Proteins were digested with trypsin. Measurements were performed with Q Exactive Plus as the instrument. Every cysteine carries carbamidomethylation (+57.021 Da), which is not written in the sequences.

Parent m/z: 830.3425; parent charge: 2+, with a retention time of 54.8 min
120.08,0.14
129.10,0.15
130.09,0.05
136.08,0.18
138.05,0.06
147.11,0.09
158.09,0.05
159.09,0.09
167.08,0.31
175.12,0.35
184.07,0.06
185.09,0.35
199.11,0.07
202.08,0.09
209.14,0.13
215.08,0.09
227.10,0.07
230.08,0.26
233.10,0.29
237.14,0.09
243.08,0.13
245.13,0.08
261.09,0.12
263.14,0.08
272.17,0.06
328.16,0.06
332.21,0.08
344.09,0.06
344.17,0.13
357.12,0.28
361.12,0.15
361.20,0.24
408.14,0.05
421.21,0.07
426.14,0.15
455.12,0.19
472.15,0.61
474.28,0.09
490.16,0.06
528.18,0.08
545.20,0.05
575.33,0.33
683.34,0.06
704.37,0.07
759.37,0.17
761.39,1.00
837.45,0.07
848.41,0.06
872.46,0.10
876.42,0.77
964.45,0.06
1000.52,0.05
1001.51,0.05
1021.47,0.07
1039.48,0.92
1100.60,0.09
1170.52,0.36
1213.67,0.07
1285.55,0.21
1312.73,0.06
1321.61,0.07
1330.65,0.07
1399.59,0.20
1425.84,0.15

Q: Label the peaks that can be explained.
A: y1+ +R = 175.12, y2+ +W = 361.20, y3+ +I = 474.28, y4+ +T = 575.33, y5+ +E = 704.37, y6+ +G = 761.39, y7+ +D = 876.42, y8+ +Y = 1039.48, y9+ +M = 1170.52, y10+ +D = 1285.55, y11+ +N = 1399.59, b2+ +EM = 261.09, b4+ +ND = 490.16, y1-NH3+ = 158.09, y2-NH3+ = 344.17, y8-H2O+ = 1021.47, b2-H2O+ = 243.08, b3-H2O+ = 357.12, b4-H2O+ = 472.15, a2+ = 233.10, int. ND-CO = 202.08, int. ND = 230.08, int. MND = 361.12, Imm-Y = 136.08, Imm-W = 159.09

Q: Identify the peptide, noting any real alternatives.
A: EMNDMYDGETIWR - high

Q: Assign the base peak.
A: m/z 761.39 = y6+; the last 6 residues (GETIWR), charge 1+.

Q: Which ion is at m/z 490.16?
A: What appears at m/z 490.16 is b4+, namely the first 4 residues (EMND), charge 1+.

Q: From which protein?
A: Acrosin-binding protein (JEQ12_015028, A0A836D5L5), residues 514 to 526 (not unique: other genes encoding it, 1).

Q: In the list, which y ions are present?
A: y1, y2, y3, y4, y5, y6, y7, y8, y9, y10 and y11.